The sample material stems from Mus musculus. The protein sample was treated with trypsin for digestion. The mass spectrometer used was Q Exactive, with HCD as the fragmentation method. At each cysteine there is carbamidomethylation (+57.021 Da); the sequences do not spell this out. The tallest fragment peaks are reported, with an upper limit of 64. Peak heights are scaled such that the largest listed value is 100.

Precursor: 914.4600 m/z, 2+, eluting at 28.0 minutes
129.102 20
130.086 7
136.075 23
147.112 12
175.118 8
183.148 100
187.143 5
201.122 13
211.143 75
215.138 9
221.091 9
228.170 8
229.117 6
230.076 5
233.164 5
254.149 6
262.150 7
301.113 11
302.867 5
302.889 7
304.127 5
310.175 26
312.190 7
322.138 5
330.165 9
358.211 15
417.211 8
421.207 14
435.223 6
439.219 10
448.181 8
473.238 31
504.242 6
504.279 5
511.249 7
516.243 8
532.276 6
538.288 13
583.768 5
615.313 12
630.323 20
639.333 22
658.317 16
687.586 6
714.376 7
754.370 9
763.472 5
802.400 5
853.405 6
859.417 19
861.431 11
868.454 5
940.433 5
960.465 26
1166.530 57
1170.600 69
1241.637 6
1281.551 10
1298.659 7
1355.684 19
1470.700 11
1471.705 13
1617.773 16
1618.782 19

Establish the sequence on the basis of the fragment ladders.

The precursor sits at m/z 914.4600 with charge 2+, so the neutral mass is 1826.905 Da.

Here is the y series, read from the C-terminus and starting from water plus a proton (19.018):
y1 147.112: +128.094 = K
y2 310.175: +163.063 = Y
y3 439.219: +129.044 = E
y4 538.288: +99.069 = V
y5 639.333: +101.045 = T
y6 802.400: +163.067 = Y
y7 859.417: +57.017 = G
y8 960.465: +101.048 = T
y10 1170.600: +210.135 = possibly L/I + P (order not shown)
y11 1241.637: +71.037 = A
y12 1298.659: +57.022 = G
y13 1355.684: +57.025 = G
y14 1470.700: +115.016 = D
y15 1617.773: +147.073 = F
Difference between MH+ and the last y ion: 210.14 = possibly L/I + P (order not shown)

b ladder (N-terminus first), start = proton (1.007):
b2 211.143: +210.136 = possibly L/I + P (order not shown)
b3 358.211: +147.068 = F
b4 473.238: +115.027 = D
b 658.317: +185.079 = possibly A + N, or G + Q (order not shown)
b 868.454: +210.137 = possibly L/I + P (order not shown)

These singly charged ions give only part of the sequence: <210.136>FDGGA<210.137>TGYTVEYK.

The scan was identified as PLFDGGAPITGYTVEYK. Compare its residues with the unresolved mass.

PL weighs 210.137, for the gap of 210.136.
PI weighs 210.137, for the gap of 210.137.
Calculated mass 1826.909 Da; observed 1826.905 Da.

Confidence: 0.99
Fragment annotation:
* 129.102 = y1-H2O
* 130.086 = y1-NH3
* 136.075 = Imm-Y
* 147.112 = y1
* 183.148 = a2
* 187.143 = int. IT-CO
* 201.122 = int. TV
* 211.143 = b2
* 215.138 = int. IT
* 221.091 = int. GY
* 229.117 = int. VE
* 230.076 = int. DGG
* 301.113 = int. DGGA
* 304.127 = int. TGY-H2O
* 310.175 = y2
* 312.190 = int. PIT
* 322.138 = int. TGY
* 330.165 = int. TVE
* 358.211 = b3
* 421.207 = y3-H2O
* 435.223 = int. ITGY
* 439.219 = y3
* 473.238 = b4
* 532.276 = int. PITGY
* 538.288 = y4
* 630.323 = a7
* 639.333 = y5
* 658.317 = b7
* 802.400 = y6
* 859.417 = y7
* 868.454 = b9
* 960.465 = y8
* 1170.600 = y10
* 1241.637 = y11
* 1298.659 = y12
* 1355.684 = y13
* 1470.700 = y14
* 1471.705 = y14 M+1
* 1617.773 = y15
* 1618.782 = y15 M+1